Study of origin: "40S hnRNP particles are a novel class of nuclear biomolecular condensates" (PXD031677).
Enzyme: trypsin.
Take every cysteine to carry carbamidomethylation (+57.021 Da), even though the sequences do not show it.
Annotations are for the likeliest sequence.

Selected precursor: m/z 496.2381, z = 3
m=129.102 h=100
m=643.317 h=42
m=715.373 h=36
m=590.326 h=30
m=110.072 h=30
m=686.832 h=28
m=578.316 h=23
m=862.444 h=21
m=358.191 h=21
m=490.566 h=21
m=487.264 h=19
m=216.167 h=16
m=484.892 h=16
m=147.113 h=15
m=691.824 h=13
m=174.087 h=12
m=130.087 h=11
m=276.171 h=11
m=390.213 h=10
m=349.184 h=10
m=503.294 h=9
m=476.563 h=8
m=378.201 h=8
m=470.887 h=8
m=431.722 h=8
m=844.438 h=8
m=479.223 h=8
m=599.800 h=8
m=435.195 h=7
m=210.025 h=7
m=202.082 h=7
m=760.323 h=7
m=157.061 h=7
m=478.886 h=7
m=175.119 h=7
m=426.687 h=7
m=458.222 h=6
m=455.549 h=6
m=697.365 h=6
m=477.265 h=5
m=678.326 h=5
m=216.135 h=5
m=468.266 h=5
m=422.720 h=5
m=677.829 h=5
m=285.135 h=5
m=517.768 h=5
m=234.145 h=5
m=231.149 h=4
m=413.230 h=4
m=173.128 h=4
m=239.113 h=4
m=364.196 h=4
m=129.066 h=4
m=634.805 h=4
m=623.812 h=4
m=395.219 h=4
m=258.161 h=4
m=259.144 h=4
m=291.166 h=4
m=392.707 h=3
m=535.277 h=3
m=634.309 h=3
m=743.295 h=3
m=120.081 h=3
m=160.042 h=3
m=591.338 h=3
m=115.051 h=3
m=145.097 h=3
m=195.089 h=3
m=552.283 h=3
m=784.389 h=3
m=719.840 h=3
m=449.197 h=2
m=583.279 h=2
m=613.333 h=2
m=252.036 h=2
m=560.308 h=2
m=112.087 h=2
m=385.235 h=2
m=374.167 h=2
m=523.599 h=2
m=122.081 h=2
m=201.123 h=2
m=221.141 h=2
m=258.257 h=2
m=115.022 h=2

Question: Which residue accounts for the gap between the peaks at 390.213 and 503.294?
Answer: The spacing of 113.081 matches leucine or isoleucine (L/I), whose residue mass is 113.084.

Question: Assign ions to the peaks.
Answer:
110.072 → imm. H
112.087 → imm. R-NH3
174.087 → a2
175.119 → y1
202.082 → b2
259.144 → y2-NH3
364.196 → y6^2+
390.213 → y3
392.707 → y7^2+
449.197 → b8^2+
458.222 → y12^3+
490.566 → precursor-NH3^3+
503.294 → y4
535.277 → y9^2+
590.326 → y5
599.800 → y10^2+
634.309 → y11-H2O^2+
634.805 → y11-NH3^2+
643.317 → y11^2+
677.829 → y12-H2O^2+
678.326 → y12-NH3^2+
686.832 → y12^2+
743.295 → b7-NH3
760.323 → b7

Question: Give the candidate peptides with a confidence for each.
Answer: NSSEREGHSINTR (near certain)
Likely also present: KFHTVSGSK (2+, m/z 495.77): y1 147.113, y2 234.145, b2 276.171, y3 291.166, y4 378.201, b3 413.230, y5 477.265, y6 578.316, y7 715.373, b8 844.438, y8 862.444